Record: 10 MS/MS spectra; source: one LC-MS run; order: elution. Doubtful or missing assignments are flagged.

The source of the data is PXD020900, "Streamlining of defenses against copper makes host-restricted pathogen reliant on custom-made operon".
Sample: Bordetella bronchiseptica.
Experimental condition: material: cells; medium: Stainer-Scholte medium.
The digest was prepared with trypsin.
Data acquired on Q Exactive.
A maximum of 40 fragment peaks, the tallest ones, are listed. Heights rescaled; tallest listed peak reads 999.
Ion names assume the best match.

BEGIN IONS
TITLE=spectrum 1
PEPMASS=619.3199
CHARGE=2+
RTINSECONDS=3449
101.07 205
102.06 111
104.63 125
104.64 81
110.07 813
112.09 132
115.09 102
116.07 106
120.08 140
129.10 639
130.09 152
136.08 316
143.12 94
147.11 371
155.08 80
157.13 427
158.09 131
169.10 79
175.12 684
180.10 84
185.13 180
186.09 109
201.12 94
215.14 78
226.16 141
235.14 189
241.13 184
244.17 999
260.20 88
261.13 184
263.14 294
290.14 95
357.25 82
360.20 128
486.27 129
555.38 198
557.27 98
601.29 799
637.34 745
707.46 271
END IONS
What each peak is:
175.12 y1 +R
290.14 y2 +D
637.34 y5 +PLH
486.27 b4
601.29 b5 +D
158.09 y1-NH3
241.13 b2-NH3
110.07 immonium H
112.09 immonium R-NH3
Sequences that fit:
* TRIDDPLHDR: strong, 90%
Formula: C51H84N18O18
Calculated mass: 1236.6211 Da
Matched intensity: 37%
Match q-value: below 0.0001

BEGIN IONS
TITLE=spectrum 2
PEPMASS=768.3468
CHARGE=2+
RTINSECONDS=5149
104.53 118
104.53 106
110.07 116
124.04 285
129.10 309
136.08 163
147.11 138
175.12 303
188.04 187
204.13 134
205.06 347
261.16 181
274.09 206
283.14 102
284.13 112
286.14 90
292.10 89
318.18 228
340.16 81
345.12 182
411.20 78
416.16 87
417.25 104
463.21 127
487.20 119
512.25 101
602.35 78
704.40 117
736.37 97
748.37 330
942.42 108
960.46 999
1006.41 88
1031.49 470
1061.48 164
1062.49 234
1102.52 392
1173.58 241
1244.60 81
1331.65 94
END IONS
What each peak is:
175.12 y1 +R
463.21 y4 +AGC(+57.02)
748.37 y7 +ATL
960.46 y9 +PD
1031.49 y10 +A
1102.52 y11 +A
1173.58 y12 +A
1244.60 y13 +A
1331.65 y14 +S
205.06 b2 +GM(+15.99)
292.10 b3 +S
274.09 b3-H2O
345.12 b4-H2O
416.16 b5-H2O
487.20 b6-H2O
512.25 b7-CH4SO
284.13 int APD
Sequences that fit:
* GM(+15.99)SAAAAPDATLAGC(+57.02)R: very strong, 99%
Formula: C60H102N20O23S2
Calculated mass: 1534.6868 Da
Matched intensity: 56%
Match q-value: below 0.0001

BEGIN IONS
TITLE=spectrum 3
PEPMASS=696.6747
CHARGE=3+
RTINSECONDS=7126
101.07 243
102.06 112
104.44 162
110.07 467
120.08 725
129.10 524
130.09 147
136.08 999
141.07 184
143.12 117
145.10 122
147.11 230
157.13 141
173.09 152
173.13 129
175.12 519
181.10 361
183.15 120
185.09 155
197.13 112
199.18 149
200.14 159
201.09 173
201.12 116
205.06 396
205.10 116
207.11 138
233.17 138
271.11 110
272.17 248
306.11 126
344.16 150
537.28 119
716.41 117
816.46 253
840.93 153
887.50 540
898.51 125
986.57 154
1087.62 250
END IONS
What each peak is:
175.12 y1 +R
716.41 y6
840.93 y14++
898.51 y8-CH4SO
537.28 y9-H2O++
181.10 b2-CH4SO
344.16 b3-CH4SO
101.07 immonium Q
102.06 immonium E
110.07 immonium H
136.08 immonium Y
Sequences that fit:
* M(+15.99)PYPIQNHEM(+15.99)VNVSQLR: weak, 60%

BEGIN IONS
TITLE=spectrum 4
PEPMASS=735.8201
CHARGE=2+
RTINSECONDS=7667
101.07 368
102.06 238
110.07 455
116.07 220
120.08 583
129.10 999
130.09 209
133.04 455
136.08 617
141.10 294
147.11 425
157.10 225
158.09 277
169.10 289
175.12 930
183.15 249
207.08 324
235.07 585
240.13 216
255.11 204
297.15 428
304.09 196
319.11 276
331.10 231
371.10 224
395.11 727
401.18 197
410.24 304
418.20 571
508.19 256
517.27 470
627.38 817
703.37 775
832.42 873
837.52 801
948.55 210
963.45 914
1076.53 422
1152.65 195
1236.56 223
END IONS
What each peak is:
175.12 y1 +R
418.20 y4 +GGE
517.27 y5 +V
703.37 y7 +SV
832.42 y8 +E
963.45 y9 +M
1076.53 y10 +L
1236.56 y11 +C(+57.02)
235.07 b2 +M(+15.99)S
395.11 b3 +C(+57.02)
508.19 b4 +L
158.09 y1-NH3
401.18 y4-NH3
331.10 b3-CH4SO
207.08 a2
129.10 int VG-CO
157.10 int VG
102.06 immonium E
133.04 immonium C(cam)
Sequences that fit:
* M(+15.99)SC(+57.02)LMESVVGGER: very strong, 99%
Formula: C57H99N17O22S3
Calculated mass: 1469.6313 Da
Matched intensity: 56%
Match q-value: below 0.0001

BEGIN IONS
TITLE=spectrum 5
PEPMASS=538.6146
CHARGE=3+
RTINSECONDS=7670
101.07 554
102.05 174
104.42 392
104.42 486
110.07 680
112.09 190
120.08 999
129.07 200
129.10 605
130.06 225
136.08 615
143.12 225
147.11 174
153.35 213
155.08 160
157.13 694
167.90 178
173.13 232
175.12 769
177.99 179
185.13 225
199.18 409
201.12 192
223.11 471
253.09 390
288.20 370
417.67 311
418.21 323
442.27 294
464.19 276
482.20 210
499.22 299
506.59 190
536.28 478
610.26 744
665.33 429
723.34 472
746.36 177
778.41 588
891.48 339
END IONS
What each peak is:
175.12 y1 +R
536.28 y4 +TPY
665.33 y5 +E
778.41 y6 +I
891.48 y7 +L
253.09 b2 +HD
482.20 b4 +QT
610.26 b5 +Q
723.34 b6 +I
418.21 y3-NH3
464.19 b4-H2O
101.07 immonium Q
102.05 immonium E
110.07 immonium H
112.09 immonium R-NH3
136.08 immonium Y
Sequences that fit:
* HDQTQILIETPYR: very strong, 99%
Formula: C71H112N20O23
Calculated mass: 1612.8209 Da
Matched intensity: 48%
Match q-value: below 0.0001

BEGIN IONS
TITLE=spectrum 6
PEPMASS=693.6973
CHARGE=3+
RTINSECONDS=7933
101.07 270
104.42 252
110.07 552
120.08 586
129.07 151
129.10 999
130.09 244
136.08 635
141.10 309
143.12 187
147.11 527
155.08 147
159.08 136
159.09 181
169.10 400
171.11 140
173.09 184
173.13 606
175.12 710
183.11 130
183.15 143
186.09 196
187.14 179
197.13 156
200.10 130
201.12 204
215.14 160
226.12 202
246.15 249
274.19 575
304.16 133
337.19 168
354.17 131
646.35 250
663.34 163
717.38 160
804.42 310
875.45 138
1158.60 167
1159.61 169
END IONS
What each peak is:
175.12 y1 +R
274.19 y2 +V
646.35 y6
717.38 y7 +A
804.42 y8 +S
171.11 b2 +VA
143.12 a2
226.12 int PAG
337.19 int PAPA
354.17 int PAGQ
101.07 immonium Q
Sequences that fit:
* VAPASVGTPAPAGQASAGSIDVR: strong, 90%
Formula: C88H147N27O31
Calculated mass: 2078.0756 Da
Matched intensity: 27%
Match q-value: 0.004

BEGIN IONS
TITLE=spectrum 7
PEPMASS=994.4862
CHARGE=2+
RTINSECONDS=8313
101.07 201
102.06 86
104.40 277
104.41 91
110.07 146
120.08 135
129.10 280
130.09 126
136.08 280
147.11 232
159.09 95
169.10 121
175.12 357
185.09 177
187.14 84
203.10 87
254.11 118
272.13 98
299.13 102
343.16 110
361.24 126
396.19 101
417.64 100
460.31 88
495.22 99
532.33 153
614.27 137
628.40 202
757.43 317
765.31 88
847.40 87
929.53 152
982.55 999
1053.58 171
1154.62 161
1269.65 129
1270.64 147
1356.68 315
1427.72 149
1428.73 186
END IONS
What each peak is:
175.12 y1 +R
532.33 y4 +PFL
757.43 y6 +PQ
982.55 y9 +PGA
1053.58 y10 +A
1154.62 y11 +T
1269.65 y12 +D
1356.68 y13 +S
1427.72 y14 +A
203.10 b2 +TT
185.09 b2-H2O
272.13 b3-H2O
343.16 b4-H2O
614.27 b7-H2O
169.10 int AP
101.07 immonium Q
102.06 immonium E
120.08 immonium F
1428.73 y14 isotope
Sequences that fit:
* TTSAAEASDTAPGAPQPFLR: very strong, 99%
Formula: C85H134N24O31
Calculated mass: 1986.9647 Da
Matched intensity: 57%
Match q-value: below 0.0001

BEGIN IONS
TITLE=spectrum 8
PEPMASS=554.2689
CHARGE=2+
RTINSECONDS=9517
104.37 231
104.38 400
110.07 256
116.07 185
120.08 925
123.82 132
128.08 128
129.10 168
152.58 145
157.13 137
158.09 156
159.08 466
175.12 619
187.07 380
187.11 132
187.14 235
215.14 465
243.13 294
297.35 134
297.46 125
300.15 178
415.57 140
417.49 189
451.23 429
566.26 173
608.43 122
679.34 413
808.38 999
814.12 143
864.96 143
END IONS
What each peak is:
175.12 y1 +R
451.23 y3 +FE
566.26 y4 +D
679.34 y5 +I
808.38 y6 +E
187.07 b2 +DA
300.15 b3 +I
158.09 y1-NH3
159.08 a2
215.14 int IE-CO
243.13 int IE
120.08 immonium F
Sequences that fit:
* DAIEIDFER: very strong, 99%
Formula: C48H74N12O18
Calculated mass: 1106.5244 Da
Matched intensity: 64%
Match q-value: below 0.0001

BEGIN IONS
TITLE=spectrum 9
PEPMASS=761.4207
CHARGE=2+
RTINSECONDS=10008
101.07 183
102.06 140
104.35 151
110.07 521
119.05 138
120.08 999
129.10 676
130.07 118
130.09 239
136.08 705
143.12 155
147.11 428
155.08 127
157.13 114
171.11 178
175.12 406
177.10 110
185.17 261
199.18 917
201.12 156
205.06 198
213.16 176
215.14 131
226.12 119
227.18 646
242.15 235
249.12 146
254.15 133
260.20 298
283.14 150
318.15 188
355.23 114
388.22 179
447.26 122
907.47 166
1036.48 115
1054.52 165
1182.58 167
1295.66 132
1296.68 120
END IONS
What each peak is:
147.11 y1 +K
260.20 y2 +I
907.47 y8
1054.52 y9 +F
1182.58 y11 +GA
1295.66 y12 +L
227.18 b2 +LI
129.10 y1-H2O
130.09 y1-NH3
199.18 a2
242.15 int LGA
355.23 int ILGA
120.08 immonium F
Sequences that fit:
* LILGAFGMTDKDIK: strong, 90%
Formula: C69H116N16O20S
Calculated mass: 1520.8273 Da
Matched intensity: 50%
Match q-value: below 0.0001

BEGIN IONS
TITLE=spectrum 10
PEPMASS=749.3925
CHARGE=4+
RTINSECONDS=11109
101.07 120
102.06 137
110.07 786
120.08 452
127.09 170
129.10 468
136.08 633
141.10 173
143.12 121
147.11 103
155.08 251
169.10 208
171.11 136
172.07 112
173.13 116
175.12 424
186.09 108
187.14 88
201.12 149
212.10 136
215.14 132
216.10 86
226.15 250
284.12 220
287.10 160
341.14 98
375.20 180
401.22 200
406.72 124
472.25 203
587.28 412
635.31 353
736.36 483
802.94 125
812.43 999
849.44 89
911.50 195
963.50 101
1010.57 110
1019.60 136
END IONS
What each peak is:
175.12 y1 +R
375.20 y3 +AE
587.28 y5 +PD
812.43 y7 +PK
406.72 y7++
911.50 y8 +V
1010.57 y9 +V
802.94 y16++
171.11 b2 +IG
143.12 a2
212.10 int GPG
284.12 int PGE
341.14 int GPGE
102.06 immonium E
110.07 immonium H
Sequences that fit:
* IGPGEIENC(+57.02)LLGHPAVANAAVVPKPDAER: strong, 90%
Formula: C130H212N38O41S
Calculated mass: 2993.5393 Da
Matched intensity: 44%
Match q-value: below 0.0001